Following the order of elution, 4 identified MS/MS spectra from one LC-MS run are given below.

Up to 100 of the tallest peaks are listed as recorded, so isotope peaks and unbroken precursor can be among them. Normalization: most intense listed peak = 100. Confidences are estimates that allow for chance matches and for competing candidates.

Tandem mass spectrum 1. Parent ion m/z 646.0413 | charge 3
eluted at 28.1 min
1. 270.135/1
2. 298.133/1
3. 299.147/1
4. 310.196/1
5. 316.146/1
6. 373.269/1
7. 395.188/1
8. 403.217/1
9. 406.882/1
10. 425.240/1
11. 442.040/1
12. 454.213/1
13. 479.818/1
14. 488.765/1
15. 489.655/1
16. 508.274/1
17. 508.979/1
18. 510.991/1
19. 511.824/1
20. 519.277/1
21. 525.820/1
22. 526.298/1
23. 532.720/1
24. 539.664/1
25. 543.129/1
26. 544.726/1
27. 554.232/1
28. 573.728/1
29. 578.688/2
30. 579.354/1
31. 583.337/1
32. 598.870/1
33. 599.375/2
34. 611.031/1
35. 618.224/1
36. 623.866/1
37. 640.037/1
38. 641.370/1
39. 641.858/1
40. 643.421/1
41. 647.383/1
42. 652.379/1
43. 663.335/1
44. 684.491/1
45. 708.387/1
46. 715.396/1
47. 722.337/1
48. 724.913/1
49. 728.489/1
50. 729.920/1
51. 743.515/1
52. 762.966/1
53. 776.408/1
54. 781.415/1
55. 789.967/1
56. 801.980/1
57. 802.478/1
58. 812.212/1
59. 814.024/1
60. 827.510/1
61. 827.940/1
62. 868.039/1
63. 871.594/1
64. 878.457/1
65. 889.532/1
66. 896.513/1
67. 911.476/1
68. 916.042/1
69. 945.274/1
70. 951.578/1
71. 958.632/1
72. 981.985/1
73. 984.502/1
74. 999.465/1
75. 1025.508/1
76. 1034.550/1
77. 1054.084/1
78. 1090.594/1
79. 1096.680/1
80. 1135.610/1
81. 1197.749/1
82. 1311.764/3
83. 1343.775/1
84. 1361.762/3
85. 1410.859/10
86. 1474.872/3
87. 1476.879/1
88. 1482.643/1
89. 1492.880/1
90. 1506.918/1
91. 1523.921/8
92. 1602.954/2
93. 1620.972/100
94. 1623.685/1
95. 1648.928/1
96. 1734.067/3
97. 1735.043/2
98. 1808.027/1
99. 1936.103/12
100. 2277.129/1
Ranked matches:
1) DSLPLVDTHSKRTLLIK 90%
Peak assignments: 298.13 [b(3)-H2O] | 316.15 [b(3)] | 373.27 [y(3)] | 395.19 [b(4)-H2O] | 425.24 [internal-PLVD] | 479.82 [y(8) 2+] | 508.27 [b(5)-H2O] | 526.30 [b(5)] | 578.69 [y(15) 3+] | 598.87 [y(10) 2+] | 599.38 [y(10) 2+ M+1] | 640.04 [parent-H2O 3+] | 663.34 [internal-PLVDTH] | 743.52 [y(6)] | 801.98 [y(14)-H2O 2+] | 802.48 [y(14)-NH3 2+] | 871.59 [y(7)] | 958.63 [y(8)] | 1311.76 [y(11)] | 1410.86 [y(12)] | 1506.92 [y(13)-NH3] | 1523.92 [y(13)] | 1602.95 [y(14)-H2O] | 1620.97 [y(14)] | 1734.07 [y(15)] | 1735.04 [y(15) M+1] | 1936.10 [parent]

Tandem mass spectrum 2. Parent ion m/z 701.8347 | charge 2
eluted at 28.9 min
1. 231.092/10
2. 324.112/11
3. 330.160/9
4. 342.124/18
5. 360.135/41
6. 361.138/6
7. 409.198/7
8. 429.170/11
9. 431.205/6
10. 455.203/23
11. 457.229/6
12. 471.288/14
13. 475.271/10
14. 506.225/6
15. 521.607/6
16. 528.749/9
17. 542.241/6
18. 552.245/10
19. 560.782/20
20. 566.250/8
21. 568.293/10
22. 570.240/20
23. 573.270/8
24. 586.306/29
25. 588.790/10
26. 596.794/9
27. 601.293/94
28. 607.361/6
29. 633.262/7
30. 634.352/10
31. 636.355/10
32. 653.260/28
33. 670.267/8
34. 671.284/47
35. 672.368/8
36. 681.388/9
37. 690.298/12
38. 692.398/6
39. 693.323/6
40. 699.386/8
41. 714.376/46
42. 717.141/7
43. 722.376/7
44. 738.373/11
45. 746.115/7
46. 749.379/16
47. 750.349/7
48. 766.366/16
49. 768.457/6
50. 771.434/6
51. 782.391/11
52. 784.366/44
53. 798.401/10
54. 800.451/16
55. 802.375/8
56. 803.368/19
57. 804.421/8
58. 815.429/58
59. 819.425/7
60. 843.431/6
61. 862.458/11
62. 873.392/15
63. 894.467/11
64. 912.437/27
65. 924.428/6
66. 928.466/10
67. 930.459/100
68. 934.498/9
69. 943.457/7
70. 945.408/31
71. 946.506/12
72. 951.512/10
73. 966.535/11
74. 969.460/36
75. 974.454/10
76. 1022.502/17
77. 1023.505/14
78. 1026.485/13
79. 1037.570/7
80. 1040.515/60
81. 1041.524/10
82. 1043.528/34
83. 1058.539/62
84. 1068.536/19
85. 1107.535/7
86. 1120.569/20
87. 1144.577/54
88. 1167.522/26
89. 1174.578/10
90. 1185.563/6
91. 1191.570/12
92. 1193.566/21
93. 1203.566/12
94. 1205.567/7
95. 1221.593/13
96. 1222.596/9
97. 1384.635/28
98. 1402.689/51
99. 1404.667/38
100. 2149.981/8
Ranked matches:
1) EETLDTIKQYY 99%
Peak assignments: 231.09 [a(2)] | 330.16 [internal-TLD] | 342.12 [b(3)-H2O] | 360.14 [b(3)] | 361.14 [b(3) M+1] | 431.21 [internal-TLDT] | 455.20 [b(4)-H2O] | 457.23 [b(8)-NH3 2+] | 471.29 [internal-TIKQ] | 570.24 [b(5)-H2O] | 601.29 [y(4)] | 671.28 [b(6)-H2O] | 693.32 [parent-NH3 2+] | 714.38 [y(5)] | 784.37 [b(7)-H2O] | 798.40 [y(6)-NH3] | 802.38 [b(7)] | 815.43 [y(6)] | 930.46 [b(8)] | 1026.49 [y(8)-NH3] | 1040.52 [b(9)-H2O] | 1041.52 [b(9)-H2O M+1] | 1043.53 [y(8)] | 1058.54 [b(9)] | 1144.58 [y(9)] | 1203.57 [b(10)-H2O] | 1221.59 [b(10)] | 1222.60 [b(10) M+1]

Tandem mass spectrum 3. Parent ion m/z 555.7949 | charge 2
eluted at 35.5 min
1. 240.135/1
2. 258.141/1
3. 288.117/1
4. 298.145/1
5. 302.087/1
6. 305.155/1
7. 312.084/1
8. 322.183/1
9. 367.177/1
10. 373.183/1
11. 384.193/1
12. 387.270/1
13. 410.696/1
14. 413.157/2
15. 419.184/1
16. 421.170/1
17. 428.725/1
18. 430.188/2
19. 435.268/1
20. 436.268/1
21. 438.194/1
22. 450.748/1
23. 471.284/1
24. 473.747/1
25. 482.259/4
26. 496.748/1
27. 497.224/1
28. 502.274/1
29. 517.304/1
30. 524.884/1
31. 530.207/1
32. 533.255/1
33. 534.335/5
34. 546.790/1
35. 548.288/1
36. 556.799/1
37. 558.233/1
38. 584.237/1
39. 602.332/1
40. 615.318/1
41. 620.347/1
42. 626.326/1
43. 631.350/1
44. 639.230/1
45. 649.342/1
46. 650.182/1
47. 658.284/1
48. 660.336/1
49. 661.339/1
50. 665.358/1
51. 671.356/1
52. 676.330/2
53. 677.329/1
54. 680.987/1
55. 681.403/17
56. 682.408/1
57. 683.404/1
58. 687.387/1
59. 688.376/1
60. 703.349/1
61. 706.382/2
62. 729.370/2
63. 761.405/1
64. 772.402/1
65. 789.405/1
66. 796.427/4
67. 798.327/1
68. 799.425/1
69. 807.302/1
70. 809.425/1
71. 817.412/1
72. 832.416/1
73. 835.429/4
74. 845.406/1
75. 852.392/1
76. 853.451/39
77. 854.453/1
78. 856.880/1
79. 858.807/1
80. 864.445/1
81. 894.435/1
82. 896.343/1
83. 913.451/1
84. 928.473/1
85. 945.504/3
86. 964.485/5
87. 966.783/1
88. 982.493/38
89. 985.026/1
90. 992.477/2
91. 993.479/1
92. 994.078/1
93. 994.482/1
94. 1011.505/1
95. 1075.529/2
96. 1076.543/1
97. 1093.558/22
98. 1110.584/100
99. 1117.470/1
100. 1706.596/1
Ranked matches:
1) KEGDFVLRF 99%
Peak assignments: 240.14 [b(2)-H2O] | 258.14 [b(2)] | 305.16 [y(2)-NH3] | 322.18 [y(2)] | 413.16 [b(4)-NH3] | 419.18 [internal-GDFV] | 430.19 [b(4)] | 435.27 [y(3)] | 436.27 [y(3) M+1] | 517.30 [y(4)-NH3] | 534.34 [y(4)] | 546.79 [parent-H2O 2+] | 676.33 [b(6)] | 677.33 [b(6) M+1] | 681.40 [y(5)] | 682.41 [y(5) M+1] | 683.40 [y(5) M+2] | 761.41 [a(7)] | 789.41 [b(7)] | 796.43 [y(6)] | 835.43 [y(7)-H2O] | 853.45 [y(7)] | 854.45 [y(7) M+1] | 928.47 [b(8)-NH3] | 945.50 [b(8)] | 964.49 [y(8)-H2O] | 982.49 [y(8)] | 1110.58 [parent]

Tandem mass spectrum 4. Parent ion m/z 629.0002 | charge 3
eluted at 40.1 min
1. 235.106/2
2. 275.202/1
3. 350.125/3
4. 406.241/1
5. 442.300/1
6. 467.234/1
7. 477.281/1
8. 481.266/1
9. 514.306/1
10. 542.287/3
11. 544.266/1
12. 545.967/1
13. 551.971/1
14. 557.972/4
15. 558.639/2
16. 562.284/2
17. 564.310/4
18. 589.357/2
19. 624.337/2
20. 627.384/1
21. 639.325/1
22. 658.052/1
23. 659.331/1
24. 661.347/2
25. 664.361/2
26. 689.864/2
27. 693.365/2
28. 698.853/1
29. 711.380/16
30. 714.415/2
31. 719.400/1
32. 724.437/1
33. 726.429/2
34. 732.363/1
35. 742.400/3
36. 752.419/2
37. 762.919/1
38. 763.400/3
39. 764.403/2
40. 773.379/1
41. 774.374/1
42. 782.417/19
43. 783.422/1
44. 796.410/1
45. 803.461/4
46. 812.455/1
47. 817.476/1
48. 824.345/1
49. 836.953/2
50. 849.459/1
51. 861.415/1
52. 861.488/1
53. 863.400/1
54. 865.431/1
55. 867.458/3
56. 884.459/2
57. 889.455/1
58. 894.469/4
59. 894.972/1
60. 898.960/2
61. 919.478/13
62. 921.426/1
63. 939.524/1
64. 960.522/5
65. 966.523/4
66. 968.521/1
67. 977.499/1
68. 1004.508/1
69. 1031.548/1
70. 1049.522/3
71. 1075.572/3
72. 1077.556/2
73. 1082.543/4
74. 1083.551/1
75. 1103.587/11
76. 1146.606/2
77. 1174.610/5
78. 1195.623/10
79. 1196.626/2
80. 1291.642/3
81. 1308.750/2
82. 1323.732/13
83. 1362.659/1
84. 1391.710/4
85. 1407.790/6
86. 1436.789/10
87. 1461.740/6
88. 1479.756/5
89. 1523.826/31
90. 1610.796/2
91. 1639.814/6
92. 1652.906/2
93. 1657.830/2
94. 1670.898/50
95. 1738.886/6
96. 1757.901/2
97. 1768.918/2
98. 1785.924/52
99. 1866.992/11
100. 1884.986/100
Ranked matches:
1) VDFSLKLYHAFSAMKK 99%
Peak assignments: 235.11 [internal-FS] | 275.20 [y(2)] | 406.24 [y(3)] | 442.30 [internal-SLKL] | 477.28 [y(4)] | 544.27 [b(5)-H2O] | 562.28 [b(5)] | 564.31 [y(5)] | 661.35 [b(11) 2+] | 693.37 [y(6)-H2O] | 711.38 [y(6)] | 782.42 [y(7)] | 783.42 [y(7) M+1] | 803.46 [b(7)] | 884.46 [y(15)-H2O 2+] | 919.48 [y(8)] | 966.52 [b(8)] | 1075.57 [a(9)] | 1082.54 [y(9)] | 1083.55 [y(9) M+1] | 1103.59 [b(9)] | 1174.61 [b(10)] | 1195.62 [y(10)] | 1196.63 [y(10) M+1] | 1436.79 [y(12)] | 1461.74 [b(13)-H2O] | 1479.76 [b(13)] | 1523.83 [y(13)] | 1610.80 [b(14)] | 1652.91 [y(14)-H2O] | 1670.90 [y(14)] | 1738.89 [b(15)] | 1785.92 [y(15)] | 1884.99 [parent]

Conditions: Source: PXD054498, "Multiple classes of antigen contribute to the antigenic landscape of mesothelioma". Taxon: Homo sapiens. The study maps the HLA class I immunopeptidome of mesothelioma to find candidate vaccine antigens such as cancer-testis antigens, endogenous retrovirus peptides and modified peptides. This deposit holds four pleural effusion cell samples, one per patient with epithelioid mesothelioma, each analysed once; there is no control group. Conditions of this sample: material: pleural effusion cells; clinical group: epithelioid malignant pleural mesothelioma; extract: HLA class I peptides (W6/32 immunoprecipitation). There was no protease digestion in this experiment. The experiment used Bruker Daltonics timsTOF series as its mass spectrometer.